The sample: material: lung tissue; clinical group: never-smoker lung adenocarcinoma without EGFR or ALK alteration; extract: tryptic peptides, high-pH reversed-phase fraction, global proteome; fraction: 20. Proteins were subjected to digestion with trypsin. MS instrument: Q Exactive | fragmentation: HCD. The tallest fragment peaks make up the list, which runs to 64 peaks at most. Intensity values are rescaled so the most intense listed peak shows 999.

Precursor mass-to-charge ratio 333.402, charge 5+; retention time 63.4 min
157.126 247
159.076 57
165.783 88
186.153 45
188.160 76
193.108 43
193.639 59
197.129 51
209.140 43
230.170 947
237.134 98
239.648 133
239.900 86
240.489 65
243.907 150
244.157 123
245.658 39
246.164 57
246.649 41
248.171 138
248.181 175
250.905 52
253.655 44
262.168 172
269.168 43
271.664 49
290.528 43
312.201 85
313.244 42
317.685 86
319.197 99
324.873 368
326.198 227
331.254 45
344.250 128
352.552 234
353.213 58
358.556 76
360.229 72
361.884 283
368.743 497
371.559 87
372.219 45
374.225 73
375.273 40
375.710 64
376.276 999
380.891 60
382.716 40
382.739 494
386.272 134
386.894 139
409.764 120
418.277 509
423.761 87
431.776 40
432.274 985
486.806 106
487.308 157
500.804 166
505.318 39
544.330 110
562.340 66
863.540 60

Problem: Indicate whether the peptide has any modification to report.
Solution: Yes, list a TMT 6/10/11-plex tag on the N-terminus and a TMT 6/10/11-plex tag on K10.

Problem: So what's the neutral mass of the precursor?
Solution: First m/z − 1.00728, then × 5: 1661.974 Da.

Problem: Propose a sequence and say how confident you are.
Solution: (tmt)-RHQLVHTGEK(tmt)
Posterior probability: 0.99
Also possible: none

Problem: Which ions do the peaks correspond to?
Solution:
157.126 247 n/a
159.076 57 internal TG
165.783 88 n/a
186.153 45 n/a
188.160 76 n/a
193.108 43 n/a
193.639 59 b1²⁺
197.129 51 n/a
209.140 43 internal VH-CO
230.170 947 whole tag
237.134 98 internal VH
239.648 133 n/a
239.900 86 n/a
240.489 65 n/a
243.907 150 n/a
244.157 123 y2-H2O²⁺
245.658 39 n/a
246.164 57 n/a
246.649 41 n/a
248.171 138 n/a
248.181 175 n/a
250.905 52 n/a
253.655 44 b2-NH3²⁺
262.168 172 b2²⁺
269.168 43 n/a
271.664 49 n/a
290.528 43 n/a
312.201 85 n/a
313.244 42 n/a
317.685 86 b3-NH3²⁺
319.197 99 n/a
324.873 368 n/a
326.198 227 b3²⁺
331.254 45 n/a
344.250 128 n/a
352.552 234 n/a
353.213 58 n/a
358.556 76 n/a
360.229 72 n/a
361.884 283 n/a
368.743 497 n/a
371.559 87 n/a
372.219 45 n/a
374.225 73 b4-NH3²⁺
375.273 40 n/a
375.710 64 n/a
376.276 999 y1
380.891 60 y8³⁺
382.716 40 n/a
382.739 494 b4²⁺
386.272 134 b1
386.894 139 b8³⁺
409.764 120 n/a
418.277 509 n/a
423.761 87 b5-NH3²⁺
431.776 40 n/a
432.274 985 b5²⁺
486.806 106 n/a
487.308 157 y2-H2O
500.804 166 b6²⁺
505.318 39 y2
544.330 110 y3-H2O
562.340 66 y3
863.540 60 b5

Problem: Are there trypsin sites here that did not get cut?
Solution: 1 found, after R1.

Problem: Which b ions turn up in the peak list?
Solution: b1, b2, b3, b4, b5, b6 and b8.